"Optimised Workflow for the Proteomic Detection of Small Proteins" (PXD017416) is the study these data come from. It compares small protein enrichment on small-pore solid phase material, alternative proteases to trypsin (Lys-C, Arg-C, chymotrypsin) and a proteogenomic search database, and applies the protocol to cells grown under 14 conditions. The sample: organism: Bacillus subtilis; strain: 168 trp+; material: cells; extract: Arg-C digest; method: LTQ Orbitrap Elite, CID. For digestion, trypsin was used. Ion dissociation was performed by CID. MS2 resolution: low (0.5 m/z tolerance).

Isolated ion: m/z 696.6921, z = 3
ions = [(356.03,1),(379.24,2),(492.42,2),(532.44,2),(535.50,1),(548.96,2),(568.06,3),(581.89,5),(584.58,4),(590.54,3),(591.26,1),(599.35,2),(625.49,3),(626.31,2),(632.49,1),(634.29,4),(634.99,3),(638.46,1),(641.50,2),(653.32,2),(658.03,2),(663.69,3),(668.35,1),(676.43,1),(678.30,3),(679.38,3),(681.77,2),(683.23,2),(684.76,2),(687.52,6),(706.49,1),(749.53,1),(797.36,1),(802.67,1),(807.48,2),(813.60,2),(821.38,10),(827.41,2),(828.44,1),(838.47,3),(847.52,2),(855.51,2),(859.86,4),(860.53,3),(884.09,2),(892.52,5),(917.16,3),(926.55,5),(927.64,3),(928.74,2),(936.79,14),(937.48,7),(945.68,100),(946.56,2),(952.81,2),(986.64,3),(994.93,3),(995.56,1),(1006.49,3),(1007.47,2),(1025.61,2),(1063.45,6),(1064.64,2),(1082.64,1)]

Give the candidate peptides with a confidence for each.
VVGNDKALEVGNADDVLTMK, 99%

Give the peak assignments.
y18++ at 945.68, y18-H2O++ at 936.79, y7 at 821.38, y10 at 1063.45, y8 at 892.52, b9 at 926.55, y11++ at 581.89, y16++ at 859.86, b13++ at 634.29, b9 iso1 at 927.64, y17++ at 917.16, y9 at 1006.49, y19++ at 994.93, y9 iso1 at 1007.47